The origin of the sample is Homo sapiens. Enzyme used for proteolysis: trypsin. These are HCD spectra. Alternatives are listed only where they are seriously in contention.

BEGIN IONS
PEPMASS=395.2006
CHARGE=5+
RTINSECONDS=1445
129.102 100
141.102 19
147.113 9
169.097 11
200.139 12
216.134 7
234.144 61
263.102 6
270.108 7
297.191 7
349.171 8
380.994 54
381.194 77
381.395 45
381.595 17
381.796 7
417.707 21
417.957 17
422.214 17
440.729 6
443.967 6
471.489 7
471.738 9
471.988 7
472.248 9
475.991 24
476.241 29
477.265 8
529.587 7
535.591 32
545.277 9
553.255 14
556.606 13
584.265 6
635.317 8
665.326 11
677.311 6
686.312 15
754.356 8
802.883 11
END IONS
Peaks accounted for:
y1 +K 147.113
y2 +S 234.144
y3 +D 349.171
y4 +K 477.265
y6 +GM 665.326
y14++ 754.356
y15++ +P 802.883
y15+++ 535.591
y18^5 +PAK 380.994
b2 +AP 169.097
y1-H2O 129.102
y2-H2O 216.134
a2 141.102
internal-PGD 270.108
internal-PAK 297.191
internal-PGDEGK 584.265
y18^5 iso1 381.194
y18^5 iso2 381.395
y18^5 iso3 381.595
Assignment: APAKPGDEGKVEQGMKDSK
Match probability: 99%
Next best: none
Mods: none
Formula: C82H138N24O30S
Monoisotopic mass: 1970.9731 Da
Intensity explained: 67%
Cleavages seen: 9 of 18
Protein match: Pleckstrin homology domain-containing family G member 5 (PLEKHG5, O94827)
Location: 147-165
Taxon: Homo sapiens
Measured neutral mass: 1970.967 Da
Residues the ladder does not order: A3-K4, G6-Q13, G14-M15